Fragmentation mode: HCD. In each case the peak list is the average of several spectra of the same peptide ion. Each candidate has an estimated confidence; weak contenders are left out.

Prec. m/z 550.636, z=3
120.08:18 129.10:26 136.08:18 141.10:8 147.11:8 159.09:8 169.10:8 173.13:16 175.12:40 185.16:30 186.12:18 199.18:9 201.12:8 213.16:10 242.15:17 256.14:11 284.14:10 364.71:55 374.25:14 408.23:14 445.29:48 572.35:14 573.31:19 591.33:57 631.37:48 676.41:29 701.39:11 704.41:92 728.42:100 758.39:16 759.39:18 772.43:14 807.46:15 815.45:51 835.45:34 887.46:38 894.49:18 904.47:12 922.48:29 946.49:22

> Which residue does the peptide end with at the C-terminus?
Arginine, R.

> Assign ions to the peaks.
y1: 175.12
y3: 374.25
y4: 445.29
y5: 631.37
y6: 728.42
y6^2: 364.71
y7: 815.45
y7^2: 408.23
y8: 946.49
b5: 591.33
b6: 704.41
b7: 835.45
b8: 922.48
b5-18: 573.31
b8-18: 904.47
a6: 676.41
a7: 807.46
a8: 894.49
internal-PW-28: 256.14
internal-PW: 284.14
imm(Y): 136.08
imm(W): 159.09

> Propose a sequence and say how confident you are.
RYLGTIMSPWAAKR [confident]

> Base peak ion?
m/z 728.42 corresponds to y6, i.e. the last 6 residues (PWAAKR), charge 1+.

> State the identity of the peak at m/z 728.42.
The identity of the m/z 728.42 peak is y6: the last 6 residues (PWAAKR), charge 1+.